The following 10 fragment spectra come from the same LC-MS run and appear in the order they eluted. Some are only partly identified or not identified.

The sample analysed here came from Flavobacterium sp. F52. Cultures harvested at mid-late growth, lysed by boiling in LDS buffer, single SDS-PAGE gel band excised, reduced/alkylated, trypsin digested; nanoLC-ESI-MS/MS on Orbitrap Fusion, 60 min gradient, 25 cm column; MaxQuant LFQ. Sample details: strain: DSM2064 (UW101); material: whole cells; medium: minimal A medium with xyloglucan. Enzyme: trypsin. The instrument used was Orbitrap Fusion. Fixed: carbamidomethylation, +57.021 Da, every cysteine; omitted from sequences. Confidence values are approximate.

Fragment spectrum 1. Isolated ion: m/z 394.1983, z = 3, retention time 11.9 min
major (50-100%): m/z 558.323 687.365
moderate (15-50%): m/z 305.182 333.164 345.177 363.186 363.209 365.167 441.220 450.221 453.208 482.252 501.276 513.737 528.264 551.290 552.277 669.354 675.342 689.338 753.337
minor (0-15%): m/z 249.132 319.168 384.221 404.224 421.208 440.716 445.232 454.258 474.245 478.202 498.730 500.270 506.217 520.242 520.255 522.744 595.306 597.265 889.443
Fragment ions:
753.337  y6
441.220  y7(2+)
498.730  y8(2+)
421.208  y3-17
482.252  b5-17
What it could be: {"ALDKADEQYK": "90%"}
Formula: C51H81N13O19
Theoretical neutral mass: 1179.5772 Da
Mass error: -3.5 ppm
Bond coverage: 3 of 9
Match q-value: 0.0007
Observed mass: 1179.573 Da

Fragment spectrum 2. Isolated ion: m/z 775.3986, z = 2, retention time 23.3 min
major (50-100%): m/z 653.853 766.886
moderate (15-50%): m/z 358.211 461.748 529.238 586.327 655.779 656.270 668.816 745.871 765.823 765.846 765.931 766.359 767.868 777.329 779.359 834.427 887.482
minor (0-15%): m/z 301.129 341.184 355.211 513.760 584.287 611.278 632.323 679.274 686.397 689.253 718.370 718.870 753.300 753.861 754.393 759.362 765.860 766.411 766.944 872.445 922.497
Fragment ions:
922.497  y8
461.748  y8(2+)
653.853  y11(2+)
718.370  y12(2+)
529.238  b4
513.760  b9(2+)
611.278  b5-17
766.886  p-17(2+)
718.870  y12(2+) iso1
What it could be: {"NEERVPSTLYSVR": "90%"}
Formula: C66H108N20O23
Theoretical neutral mass: 1548.7896 Da
Mass error: -4.5 ppm
Bond coverage: 5 of 12
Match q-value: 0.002
Observed mass: 1548.783 Da

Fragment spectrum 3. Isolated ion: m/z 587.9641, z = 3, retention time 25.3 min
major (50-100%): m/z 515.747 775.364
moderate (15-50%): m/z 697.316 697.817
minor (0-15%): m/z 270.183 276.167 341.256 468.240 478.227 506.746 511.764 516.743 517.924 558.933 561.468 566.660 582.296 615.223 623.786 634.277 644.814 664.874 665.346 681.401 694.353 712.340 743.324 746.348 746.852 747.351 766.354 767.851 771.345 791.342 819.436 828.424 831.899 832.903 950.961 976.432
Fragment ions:
276.167  y2
515.747  y9(2+)
623.786  y11(2+)
697.316  y12(2+)
746.852  y13(2+)
775.364  y14(2+)
831.899  y15(2+)
270.183  b3
506.746  y9-18(2+)
766.354  y14-18(2+)
582.296  p-17(3+)
697.817  y12(2+) iso1
747.351  y13(2+) iso1
What it could be: {"VIGVFTDPGGEREETR": "90%"}
Formula: C75H120N22O27
Theoretical neutral mass: 1760.8693 Da
Mass error: +0.6 ppm
Bond coverage: 7 of 15
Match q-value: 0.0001
Observed mass: 1760.870 Da

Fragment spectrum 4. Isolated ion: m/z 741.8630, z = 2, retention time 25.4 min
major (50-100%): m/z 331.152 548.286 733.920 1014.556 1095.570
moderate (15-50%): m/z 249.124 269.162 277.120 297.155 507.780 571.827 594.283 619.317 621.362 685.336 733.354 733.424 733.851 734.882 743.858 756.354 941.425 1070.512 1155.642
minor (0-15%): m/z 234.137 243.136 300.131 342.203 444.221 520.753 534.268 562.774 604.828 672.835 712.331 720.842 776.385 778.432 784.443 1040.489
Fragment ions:
1070.512  y8
300.131  b3
776.385  y6-18
619.317  y10-17(2+)
733.354  p-17(2+)
733.851  p-17(2+) iso1
What it could be: {"NNAIEFEEFNKK": "60%"}
Observed mass: 1481.711 Da

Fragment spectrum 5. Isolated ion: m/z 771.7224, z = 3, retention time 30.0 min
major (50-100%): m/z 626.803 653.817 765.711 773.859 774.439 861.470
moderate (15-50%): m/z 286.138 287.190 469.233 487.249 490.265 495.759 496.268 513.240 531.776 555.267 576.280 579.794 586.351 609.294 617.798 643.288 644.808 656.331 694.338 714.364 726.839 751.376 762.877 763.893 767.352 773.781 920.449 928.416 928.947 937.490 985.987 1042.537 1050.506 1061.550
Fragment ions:
774.439  y7
861.470  y8
495.759  y9(2+)
1061.550  y10
928.947  y17(2+)
469.233  b8(2+)
576.280  b10(2+)
626.803  b11(2+)
726.839  b13(2+)
487.249  y9-17(2+)
920.449  y17-17(2+)
617.798  b11-18(2+)
765.711  p-18(3+)
What it could be: {"TLELHDIDVDTAESGEEALKK": "90%"}
Formula: C98H161N25O39
Theoretical neutral mass: 2312.1384 Da
Mass error: +3.0 ppm
Bond coverage: 7 of 20
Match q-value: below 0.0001
Observed mass: 2312.145 Da

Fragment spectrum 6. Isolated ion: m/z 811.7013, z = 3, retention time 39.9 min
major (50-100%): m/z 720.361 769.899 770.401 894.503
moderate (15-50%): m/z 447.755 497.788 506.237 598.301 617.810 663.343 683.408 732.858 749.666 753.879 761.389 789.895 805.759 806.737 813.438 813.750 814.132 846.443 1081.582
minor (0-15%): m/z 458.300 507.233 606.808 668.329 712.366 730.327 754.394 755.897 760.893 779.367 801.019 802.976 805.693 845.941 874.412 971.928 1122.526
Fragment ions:
874.412  y7
506.237  y8(2+)
749.666  y18(3+)
1122.526  y9-17
617.810  y10-18(2+)
805.693  p-18(3+)
What it could be: {"SVENKDDMDFIQHFSFMNTK": "60%"}
Observed mass: 2432.082 Da

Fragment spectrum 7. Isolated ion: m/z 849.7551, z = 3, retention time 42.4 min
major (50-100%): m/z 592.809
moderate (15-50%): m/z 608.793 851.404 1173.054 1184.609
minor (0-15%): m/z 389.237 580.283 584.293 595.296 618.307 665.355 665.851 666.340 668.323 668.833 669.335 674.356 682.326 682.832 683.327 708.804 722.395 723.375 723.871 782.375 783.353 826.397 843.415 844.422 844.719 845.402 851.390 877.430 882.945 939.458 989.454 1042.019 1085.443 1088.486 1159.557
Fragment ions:
389.237  y3
1184.609  y10
592.809  y10(2+)
666.340  y11(2+)
826.397  b7
989.454  b8
1159.557  b10
580.283  b10(2+)
608.793  b11(2+)
682.326  b12(2+)
584.293  y10-17(2+)
682.832  b12(2+) iso1
What it could be: {"KPENIDEYIGGFPNDVQEILEK": "90%"}
Formula: C114H175N27O39
Theoretical neutral mass: 2546.2540 Da
Mass error: -4.1 ppm
Bond coverage: 6 of 21
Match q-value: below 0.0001
Observed mass: 2546.243 Da

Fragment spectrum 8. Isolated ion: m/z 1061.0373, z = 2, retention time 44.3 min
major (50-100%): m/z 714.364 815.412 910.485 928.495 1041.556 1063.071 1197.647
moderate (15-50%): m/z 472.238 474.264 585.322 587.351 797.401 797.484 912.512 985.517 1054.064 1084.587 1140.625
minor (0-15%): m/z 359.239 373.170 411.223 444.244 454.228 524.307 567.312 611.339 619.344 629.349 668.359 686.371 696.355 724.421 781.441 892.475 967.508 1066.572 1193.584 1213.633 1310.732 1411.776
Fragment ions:
619.344  y5
1193.584  y10
629.349  b6
928.495  b9
411.223  b4-18
524.307  b5-18
611.339  b6-18
724.421  b7-18
781.441  b8-18
910.485  b9-18
What it could be: {"DIISLSLGEPDFNTPDFIK": "60%"}
Observed mass: 2120.060 Da

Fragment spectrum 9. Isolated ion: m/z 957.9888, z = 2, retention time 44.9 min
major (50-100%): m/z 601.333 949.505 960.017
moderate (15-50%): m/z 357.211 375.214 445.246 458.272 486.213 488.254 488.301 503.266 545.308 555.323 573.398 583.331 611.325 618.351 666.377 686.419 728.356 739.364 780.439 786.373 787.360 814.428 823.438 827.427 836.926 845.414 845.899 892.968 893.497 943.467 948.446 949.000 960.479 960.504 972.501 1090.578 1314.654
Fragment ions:
375.214  y3
488.301  y4
943.467  y7
1314.654  y10
445.246  b4
601.333  b6
972.501  b9
357.211  y3-18
827.427  y14-17(2+)
583.331  b6-18
949.000  p-18(2+)
949.505  p-18(2+) iso1
What it could be: {"MLLSGVLEEYYEIDLK": "90%"}
Formula: C88H139N17O28S
Theoretical neutral mass: 1913.9696 Da
Mass error: -3.4 ppm
Bond coverage: 5 of 15
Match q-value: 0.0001
Observed mass: 1913.963 Da

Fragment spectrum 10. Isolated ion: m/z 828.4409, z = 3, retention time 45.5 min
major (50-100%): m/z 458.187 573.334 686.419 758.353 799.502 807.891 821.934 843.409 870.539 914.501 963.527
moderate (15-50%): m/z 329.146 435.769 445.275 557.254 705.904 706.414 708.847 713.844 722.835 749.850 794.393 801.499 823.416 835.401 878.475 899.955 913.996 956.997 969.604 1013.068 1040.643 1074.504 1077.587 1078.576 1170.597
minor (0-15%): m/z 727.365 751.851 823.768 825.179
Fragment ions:
445.275  y4
573.334  y5
686.419  y6
799.502  y7
870.539  y8
435.769  y8(2+)
969.604  y9
1040.643  y10
705.904  y13(2+)
What it could be: {"LKPFEADNGTPSWAVALLQNIAK": "90%"}
Formula: C114H179N29O33
Theoretical neutral mass: 2482.3220 Da
Mass error: -8.5 ppm
Bond coverage: 8 of 22
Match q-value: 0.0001
Observed mass: 2482.301 Da
Another precursor seems to contribute: DNVEVVAINDLLDVDHLAYLLK (3+), giving b3 329.146, b4 458.187, b5 557.254, b7 727.365